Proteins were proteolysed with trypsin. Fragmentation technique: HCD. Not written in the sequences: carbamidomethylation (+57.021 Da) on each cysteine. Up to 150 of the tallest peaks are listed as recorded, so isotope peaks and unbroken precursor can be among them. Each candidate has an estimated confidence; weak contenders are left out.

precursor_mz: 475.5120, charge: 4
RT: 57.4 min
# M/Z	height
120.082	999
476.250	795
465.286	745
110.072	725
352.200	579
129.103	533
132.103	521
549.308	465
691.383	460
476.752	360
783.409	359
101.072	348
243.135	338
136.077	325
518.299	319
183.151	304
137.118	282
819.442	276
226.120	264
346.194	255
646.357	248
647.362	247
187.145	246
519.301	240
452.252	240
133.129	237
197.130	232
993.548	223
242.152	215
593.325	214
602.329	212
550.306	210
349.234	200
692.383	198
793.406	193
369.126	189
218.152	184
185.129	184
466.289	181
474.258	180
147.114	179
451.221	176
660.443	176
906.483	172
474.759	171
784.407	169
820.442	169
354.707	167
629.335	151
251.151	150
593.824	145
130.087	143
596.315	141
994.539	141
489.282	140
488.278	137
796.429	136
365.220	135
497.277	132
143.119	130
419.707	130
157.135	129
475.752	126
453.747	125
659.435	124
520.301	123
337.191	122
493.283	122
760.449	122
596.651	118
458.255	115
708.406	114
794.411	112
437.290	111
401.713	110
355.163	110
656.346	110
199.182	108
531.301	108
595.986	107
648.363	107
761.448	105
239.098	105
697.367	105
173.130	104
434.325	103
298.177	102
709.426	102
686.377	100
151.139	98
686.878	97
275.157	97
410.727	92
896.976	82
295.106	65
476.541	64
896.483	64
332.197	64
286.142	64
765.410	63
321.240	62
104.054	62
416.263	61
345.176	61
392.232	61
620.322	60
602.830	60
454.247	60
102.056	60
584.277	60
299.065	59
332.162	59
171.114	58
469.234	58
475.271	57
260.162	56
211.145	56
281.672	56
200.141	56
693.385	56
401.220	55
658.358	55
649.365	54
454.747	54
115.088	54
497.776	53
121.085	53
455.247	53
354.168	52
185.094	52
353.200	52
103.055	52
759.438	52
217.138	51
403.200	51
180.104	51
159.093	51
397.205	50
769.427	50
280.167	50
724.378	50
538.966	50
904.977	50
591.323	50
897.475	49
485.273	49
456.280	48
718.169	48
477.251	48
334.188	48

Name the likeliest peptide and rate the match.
{"LGDNKGIAHPISFPSFAK": "99%"}

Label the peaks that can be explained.
- 147.114: y1 +K
- 218.152: y2 +A
- 365.220: y3 +F
- 452.252: y4 +S
- 549.308: y5 +P
- 275.157: y5^2+
- 783.409: y7 +SF
- 993.548: y9 +PI
- 497.277: y9^2+
- 401.220: y11^3+ +AH
- 686.377: y13^2+ +GI
- 595.986: y17^3+
- 171.114: b2 +LG
- 286.142: b3 +D
- 769.427: b8
- 906.483: b9 +H
- 453.747: b9^2+
- 602.329: b12^2+ +PIS
- 129.103: y1-H2O
- 130.087: y1-NH3
- 200.141: y2-H2O
- 531.301: y5-H2O
- 593.325: b12-H2O^2+
- 143.119: a2
- 242.152: internal GIA
- 280.167: internal PIS-H2O
- 298.177: internal PIS
- 332.162: internal SFP
- 403.200: internal PSFA
- 629.335: internal PISFPS
- 110.072: imm H
- 120.082: imm F
- 121.085: imm F iso1
- 454.247: b9^2+ iso1
- 454.747: b9^2+ iso2
- 455.247: b9^2+ iso3
- 497.776: y9^2+ iso1
- 593.824: b12-H2O^2+ iso1
- 602.830: b12^2+ iso1
- 686.878: y13^2+ iso1
- 784.407: y7 iso1

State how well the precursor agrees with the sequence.
That is an error of +7.3 ppm, since the calculated m/z is 475.5085.